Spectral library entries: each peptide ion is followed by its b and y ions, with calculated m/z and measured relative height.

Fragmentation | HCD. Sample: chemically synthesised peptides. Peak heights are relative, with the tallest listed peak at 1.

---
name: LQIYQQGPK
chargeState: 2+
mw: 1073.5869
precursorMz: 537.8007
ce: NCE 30
productMz: [147.113,242.150,244.166,301.187,355.234,429.246,481.259,557.304,720.367,833.452,961.510]
i: [0.38,0.85,0.11,0.19,0.08,0.08,0.05,0.17,0.67,1.00,0.08]
assignment: ["y1","b2","y2","y3","b3","y4","y8 2+","y5","y6","y7","y8"]

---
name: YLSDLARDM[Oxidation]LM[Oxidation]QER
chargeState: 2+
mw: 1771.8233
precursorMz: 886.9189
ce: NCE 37
productMz: [175.119,277.155,304.162,432.220,479.214,579.255,647.816,805.387,819.436,934.463]
i: [1.00,0.26,0.06,0.12,0.13,0.06,0.03,0.04,0.06,0.33]
assignment: ["y1","b2","y2","y3","b4","y4","y10 2+","y13 2+","b7","b8"]

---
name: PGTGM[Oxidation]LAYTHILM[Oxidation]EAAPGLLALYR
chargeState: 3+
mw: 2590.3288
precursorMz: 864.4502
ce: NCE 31
productMz: [155.081,175.119,256.129,313.151,338.182,451.266,451.777,460.186,522.303,523.242,573.270,579.784,635.388,636.326,644.307,709.844,774.365,805.493,807.371,809.884,842.466,845.402,902.546,908.418,973.583,1010.040,1044.620,1045.477,1173.663,1271.645,1320.698,1433.782]
i: [0.11,0.11,0.06,0.03,0.04,0.03,0.19,0.05,0.11,0.38,0.06,0.22,0.10,0.18,0.09,0.10,0.31,0.08,0.05,0.27,0.05,0.18,1.00,0.07,0.32,0.04,0.18,0.07,0.16,0.05,0.14,0.08]
assignment: ["b2","y1","b3","b4","y2","y3","y8 2+","b5","y4","b10 2+","b6","b11 2+","y5","b12 2+","b7","b13 2+","b14 2+","y7","b8","b15 2+","y15 2+","b16 2+","y8","b9","y9","y18 2+","y10","b10","y11","b12","y12","y13"]